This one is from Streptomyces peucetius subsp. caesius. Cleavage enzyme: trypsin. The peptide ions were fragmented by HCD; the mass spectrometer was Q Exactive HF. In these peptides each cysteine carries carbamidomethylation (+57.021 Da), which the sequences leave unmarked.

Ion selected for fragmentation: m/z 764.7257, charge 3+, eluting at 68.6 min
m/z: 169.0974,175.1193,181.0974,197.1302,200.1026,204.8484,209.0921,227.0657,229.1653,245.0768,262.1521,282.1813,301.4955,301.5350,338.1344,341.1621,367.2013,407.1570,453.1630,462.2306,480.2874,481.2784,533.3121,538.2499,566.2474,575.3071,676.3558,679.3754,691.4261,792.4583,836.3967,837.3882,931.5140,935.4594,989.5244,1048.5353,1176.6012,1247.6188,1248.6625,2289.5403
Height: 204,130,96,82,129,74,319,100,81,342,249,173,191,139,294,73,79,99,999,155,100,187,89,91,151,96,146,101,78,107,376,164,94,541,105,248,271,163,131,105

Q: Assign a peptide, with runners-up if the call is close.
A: (-17.03)-QPEDLPTPALAQIVCTLAESR (confident)

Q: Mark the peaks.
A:
169.10,internal PA
175.12,y1
181.10,a2
200.10,internal AQ
209.09,b2
227.07,internal ED-H2O
245.08,internal ED
262.15,y2
282.18,internal PAL
338.13,b3
453.16,b4
462.23,y4
481.28,internal PALAQ
538.25,a5
566.25,b5
575.31,y5
676.36,y6
836.40,y7
935.46,y8
1048.54,y9
1176.60,y10
1247.62,y11

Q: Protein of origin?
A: Lipoprotein (OGH68_22955, A0ABY6IHY7), residues 134 to 154.